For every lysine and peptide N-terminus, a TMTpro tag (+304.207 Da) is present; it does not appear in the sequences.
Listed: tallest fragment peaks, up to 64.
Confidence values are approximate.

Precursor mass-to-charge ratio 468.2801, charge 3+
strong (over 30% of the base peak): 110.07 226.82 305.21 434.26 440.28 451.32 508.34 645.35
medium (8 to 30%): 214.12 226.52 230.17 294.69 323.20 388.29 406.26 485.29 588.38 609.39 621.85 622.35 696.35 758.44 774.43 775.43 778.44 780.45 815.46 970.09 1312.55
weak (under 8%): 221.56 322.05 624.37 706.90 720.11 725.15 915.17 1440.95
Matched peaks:
451.32,y1
588.38,y2
294.69,y2 2+
323.20,y3 2+
485.29,y7 2+
434.26,b1
645.35,b4
758.44,b5
815.46,b6
406.26,a1
110.07,imm. H
305.21,intact tag
First choice: EPGGLGHK
Posterior probability: 98%
PTMs: only the fixed ones | Formula: C50[13C]14H105N13[15N]4O17 | Monoisotopic mass: 1401.8225 Da | Error: -2.9 ppm | Share of listed intensity explained: 47% | Precursor neutral mass: 1401.818 Da | Order not fixed by the main ion series: P2-G4

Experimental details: The digest was prepared with trypsin. MS instrument: Orbitrap Fusion Lumos.